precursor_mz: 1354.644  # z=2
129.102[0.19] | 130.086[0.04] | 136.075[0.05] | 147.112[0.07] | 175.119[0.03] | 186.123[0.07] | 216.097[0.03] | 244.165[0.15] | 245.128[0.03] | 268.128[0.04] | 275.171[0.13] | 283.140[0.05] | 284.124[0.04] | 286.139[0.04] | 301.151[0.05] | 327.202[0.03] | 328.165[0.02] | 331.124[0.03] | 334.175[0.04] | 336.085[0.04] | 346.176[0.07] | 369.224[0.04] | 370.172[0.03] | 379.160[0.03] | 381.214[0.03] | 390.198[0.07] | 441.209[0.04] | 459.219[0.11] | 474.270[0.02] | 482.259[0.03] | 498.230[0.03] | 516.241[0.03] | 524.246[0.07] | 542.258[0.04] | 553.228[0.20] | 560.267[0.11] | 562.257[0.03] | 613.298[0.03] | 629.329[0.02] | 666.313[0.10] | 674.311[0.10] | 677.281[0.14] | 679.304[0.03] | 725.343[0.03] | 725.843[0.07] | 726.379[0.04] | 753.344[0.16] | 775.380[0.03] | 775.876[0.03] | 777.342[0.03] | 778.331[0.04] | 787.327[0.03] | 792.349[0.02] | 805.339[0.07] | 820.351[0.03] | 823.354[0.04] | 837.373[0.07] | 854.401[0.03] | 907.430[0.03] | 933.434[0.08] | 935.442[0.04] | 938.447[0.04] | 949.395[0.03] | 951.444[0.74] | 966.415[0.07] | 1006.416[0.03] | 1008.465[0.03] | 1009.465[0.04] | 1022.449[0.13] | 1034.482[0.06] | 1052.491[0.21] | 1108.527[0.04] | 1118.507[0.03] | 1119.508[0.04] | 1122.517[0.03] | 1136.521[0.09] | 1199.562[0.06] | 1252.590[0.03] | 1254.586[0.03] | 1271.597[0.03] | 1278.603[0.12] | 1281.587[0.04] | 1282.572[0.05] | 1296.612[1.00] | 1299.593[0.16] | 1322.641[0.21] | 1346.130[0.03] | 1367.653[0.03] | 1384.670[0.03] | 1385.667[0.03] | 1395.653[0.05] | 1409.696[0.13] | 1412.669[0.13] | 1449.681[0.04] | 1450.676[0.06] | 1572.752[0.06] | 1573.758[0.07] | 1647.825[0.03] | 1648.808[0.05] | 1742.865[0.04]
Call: ASDGKTNYEGLYIPFTPTSIM[+31.9898]DGAK, 90%
Modified residues: dioxidation on M21
Molecular formula: C119H182N28O42S
Calculated monoisotopic mass: 2707.2687 Da
Intensity explained: 73%
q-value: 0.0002
Residues whose order the peaks leave open: A1-G4, G10-L11, P17-T18, G23-A24
Identified fragments: [(129.102, "y1-H2O"), (130.086, "y1-NH3"), (136.075, "Imm-Y"), (147.112, "y1"), (186.123, "internal GK"), (216.097, "internal TN"), (245.128, "internal PF"), (268.128, "internal PTS-H2O"), (275.171, "y3"), (286.139, "internal PTS"), (301.151, "internal DGK"), (328.165, "internal PFT-H2O"), (331.124, "b4"), (334.175, "internal GLY"), (336.085, "internal M[+31.9898]DG"), (346.176, "internal PFT"), (379.160, "internal TNY"), (390.198, "y4"), (441.209, "b5-H2O"), (459.219, "b5"), (542.258, "b6-H2O"), (553.228, "y5"), (560.267, "b6"), (562.257, "internal PTSIM[+31.9898]"), (666.313, "y6"), (674.311, "b7"), (677.281, "internal PTSIM[+31.9898]D"), (753.344, "y7"), (820.351, "b8-NH3"), (837.373, "b8"), (933.434, "y9-H2O"), (949.395, "b9-NH3"), (951.444, "y9"), (966.415, "b9"), (1006.416, "b10-NH3"), (1034.482, "y10-H2O"), (1052.491, "y10"), (1108.527, "a11"), (1118.507, "b11-H2O"), (1136.521, "b11"), (1199.562, "y11"), (1271.597, "a12"), (1278.603, "y12-H2O"), (1281.587, "b24 2+"), (1296.612, "y12"), (1299.593, "b12"), (1346.130, "precursor-NH3 2+"), (1384.670, "a13"), (1385.667, "a13 iso1"), (1395.653, "b13-NH3"), (1409.696, "y13"), (1412.669, "b13"), (1572.752, "y14"), (1573.758, "y14 iso1"), (1742.865, "y16")]

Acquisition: This sample is of Prevotella intermedia ATCC 25611 = DSM 20706 origin. The sample: strain: ATCC 25611; medium: brain-heart infusion and tryptic soy broth with hemin, vitamin K and cysteine; time: 24 h growth. Peptides were produced with trypsin as the protease. Which instrument? Orbitrap Fusion Lumos.